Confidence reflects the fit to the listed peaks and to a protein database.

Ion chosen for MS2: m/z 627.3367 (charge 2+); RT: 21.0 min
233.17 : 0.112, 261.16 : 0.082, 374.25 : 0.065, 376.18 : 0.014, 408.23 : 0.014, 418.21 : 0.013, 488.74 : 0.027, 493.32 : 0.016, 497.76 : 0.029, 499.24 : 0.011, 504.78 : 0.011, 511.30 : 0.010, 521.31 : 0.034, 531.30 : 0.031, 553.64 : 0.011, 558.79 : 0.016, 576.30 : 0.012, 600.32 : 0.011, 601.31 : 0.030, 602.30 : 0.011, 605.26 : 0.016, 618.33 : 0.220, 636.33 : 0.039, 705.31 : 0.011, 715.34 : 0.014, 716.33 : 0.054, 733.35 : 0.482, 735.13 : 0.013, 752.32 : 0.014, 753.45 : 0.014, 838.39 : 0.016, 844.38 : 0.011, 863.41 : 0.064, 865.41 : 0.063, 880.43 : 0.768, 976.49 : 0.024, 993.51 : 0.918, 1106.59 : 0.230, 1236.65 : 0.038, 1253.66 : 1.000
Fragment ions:
y4: 531.30
y5 +S: 618.33
y6 +D: 733.35
y7 +F: 880.43
y8 +L: 993.51
y9 +L: 1106.59
b2 +FL: 261.16
b3 +L: 374.25
b4 +F: 521.31
b5 +D: 636.33
y5-H2O: 600.32
y5-NH3: 601.31
y6-H2O: 715.34
y6-NH3: 716.33
y7-NH3: 863.41
y8-NH3: 976.49
y8-NH3²⁺: 488.74
a2: 233.17
a4: 493.32
parent: 1253.66
Likeliest peptide: FLLFDSNNRK (0.99)
Modifications: none | Theoretical neutral mass: 1252.6564 Da | Mass error: +1.9 ppm | Share of listed intensity explained: 92% | Bonds covered: 6 of 9 | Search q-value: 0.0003

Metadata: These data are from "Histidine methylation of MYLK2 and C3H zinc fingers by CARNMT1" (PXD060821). Species in the dataset: Caenorhabditis elegans and Homo sapiens. Sample details: strain: Flp-In T-REx 293 (HEK293-derived). Enzyme: trypsin. Run on timsTOF Pro.